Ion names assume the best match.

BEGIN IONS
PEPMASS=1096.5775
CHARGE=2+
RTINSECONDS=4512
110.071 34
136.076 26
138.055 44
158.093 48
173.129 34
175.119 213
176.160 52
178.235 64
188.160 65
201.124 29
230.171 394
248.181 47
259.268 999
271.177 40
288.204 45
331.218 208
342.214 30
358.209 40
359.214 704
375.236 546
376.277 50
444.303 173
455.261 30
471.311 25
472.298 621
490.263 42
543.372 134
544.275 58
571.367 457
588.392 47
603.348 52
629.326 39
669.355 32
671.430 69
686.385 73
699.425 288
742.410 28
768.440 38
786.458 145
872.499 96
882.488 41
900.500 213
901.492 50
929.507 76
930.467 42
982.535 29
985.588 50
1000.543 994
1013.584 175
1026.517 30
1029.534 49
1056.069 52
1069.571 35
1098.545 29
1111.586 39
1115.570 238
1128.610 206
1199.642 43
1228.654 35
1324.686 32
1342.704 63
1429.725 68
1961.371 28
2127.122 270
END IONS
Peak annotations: 175.119 y1 +R, 288.204 y2 +L, 375.236 y3 +S, 490.263 y4 +D, 603.348 y5 +L, 359.214 b1 +[+229.1629]-E, 472.298 b2 +L, 571.367 b3 +V, 699.425 b4 +Q, 786.458 b5 +S, 900.500 b6 +N, 1013.584 b7 +L, 1128.610 b8 +N[+0.9840], 1199.642 b9 +A, 158.093 y1-NH3, 271.177 y2-NH3, 358.209 y3-NH3, 686.385 y6-CH4SO, 929.507 y9-CH4SO, 1000.543 y10-CH4SO, 1115.570 y11-CH4SO, 1228.654 y12-CH4SO, 1342.704 y13-CH4SO, 1429.725 y14-CH4SO, 768.440 b5-H2O, 882.488 b6-H2O, 1111.586 b8-NH3, 331.218 a1, 444.303 a2, 543.372 a3, 671.430 a4, 985.588 a7, 173.129 int(SL-CO), 201.124 int(SL), 230.171 whole tag
Matches:
- [+229.1629]-ELVQSNLN[+0.9840]AGSVM[+15.9949]LDSLR (confidence 99%)
Mods: a TMT 6/10/11-plex tag on the N-terminus, deamidation on N8 and oxidation on M13
Explained intensity: 73%
Cleavages seen: 14 of 17
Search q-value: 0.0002
Organism: Bacillus subtilis

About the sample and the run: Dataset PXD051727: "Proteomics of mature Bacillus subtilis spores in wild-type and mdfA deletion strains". Biological source: Bacillus subtilis PY79. Recorded for this sample: strain: PY79; material: mature spores; extract: high pH reversed-phase peptide fraction; fraction: 3. Enzyme used for proteolysis: trypsin. What were the spectra measured on? Orbitrap Fusion.